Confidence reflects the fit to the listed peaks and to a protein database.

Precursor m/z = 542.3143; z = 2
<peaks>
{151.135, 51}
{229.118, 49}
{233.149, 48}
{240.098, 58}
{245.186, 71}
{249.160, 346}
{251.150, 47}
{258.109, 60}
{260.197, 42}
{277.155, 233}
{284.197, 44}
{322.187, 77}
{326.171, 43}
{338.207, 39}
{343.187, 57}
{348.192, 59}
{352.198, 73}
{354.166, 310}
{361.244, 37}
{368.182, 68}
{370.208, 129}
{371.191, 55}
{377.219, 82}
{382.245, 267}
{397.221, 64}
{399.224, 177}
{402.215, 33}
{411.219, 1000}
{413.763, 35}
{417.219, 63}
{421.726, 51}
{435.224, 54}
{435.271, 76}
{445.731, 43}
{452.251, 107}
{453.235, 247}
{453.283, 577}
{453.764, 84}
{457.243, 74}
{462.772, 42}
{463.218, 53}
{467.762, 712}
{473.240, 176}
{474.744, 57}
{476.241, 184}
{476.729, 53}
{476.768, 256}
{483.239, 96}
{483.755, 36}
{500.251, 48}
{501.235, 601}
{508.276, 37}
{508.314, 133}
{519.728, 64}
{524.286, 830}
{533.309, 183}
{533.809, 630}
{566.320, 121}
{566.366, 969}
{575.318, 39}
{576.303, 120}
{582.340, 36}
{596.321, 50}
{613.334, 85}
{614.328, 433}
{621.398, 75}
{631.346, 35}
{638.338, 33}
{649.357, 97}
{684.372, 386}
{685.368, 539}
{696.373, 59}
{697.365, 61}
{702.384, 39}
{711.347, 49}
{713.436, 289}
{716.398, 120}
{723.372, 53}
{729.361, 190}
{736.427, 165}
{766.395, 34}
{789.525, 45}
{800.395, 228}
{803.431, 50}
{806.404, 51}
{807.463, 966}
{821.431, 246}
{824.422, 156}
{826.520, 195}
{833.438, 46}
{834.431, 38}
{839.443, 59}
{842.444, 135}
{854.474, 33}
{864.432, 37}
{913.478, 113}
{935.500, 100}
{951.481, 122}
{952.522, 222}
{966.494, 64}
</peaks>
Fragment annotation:
411.219 b7-H2O^2
566.366 y5
467.762 b8-H2O^2
501.235 b4-NH3
453.283 y4
684.372 b6-H2O
354.166 b3-NH3
713.436 y6
382.245 y3
476.768 b8^2
821.431 b7-H2O
952.522 b8
826.520 y7
533.309 prec-H2O^2
935.500 b8-NH3
613.334 b5-H2O
322.187 internal LAH
435.271 y4-H2O
245.186 y2
258.109 b2
839.443 b7
240.098 b2-H2O
371.191 b3
500.251 b4-H2O
251.150 internal HI
702.384 b6
413.763 y7^2
631.346 b5
Top candidate: QELFLAHIL
Conf.: almost certain
Calculated mass: 1082.6124 Da; Mass error: +1.5 ppm; Explained intensity: 44%; Backbone bonds with an ion: 7 of 8; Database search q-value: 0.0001; Protein: Poly [ADP-ribose] polymerase 1 (PARP1, P09874); Position in protein: 470-478; Precursor neutral mass: 1082.614 Da
Another precursor seems to contribute: YLADIFTKL/2 at m/z 542.31, with y2 260.197, b2 277.155, b3 348.192, y3 361.244, b4 463.218, y4 508.314, b5 576.303, y5 621.398, b6 723.372, y6 736.427, y7 807.463, b7 824.422

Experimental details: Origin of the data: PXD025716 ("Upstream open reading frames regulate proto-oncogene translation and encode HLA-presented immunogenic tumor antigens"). Taxonomy: Homo sapiens. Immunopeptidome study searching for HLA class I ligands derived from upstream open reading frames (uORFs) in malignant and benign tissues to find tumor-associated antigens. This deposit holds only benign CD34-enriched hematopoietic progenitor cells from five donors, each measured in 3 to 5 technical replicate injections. The experiment did not involve protease digestion of the sample. Fragment ions were generated by CID.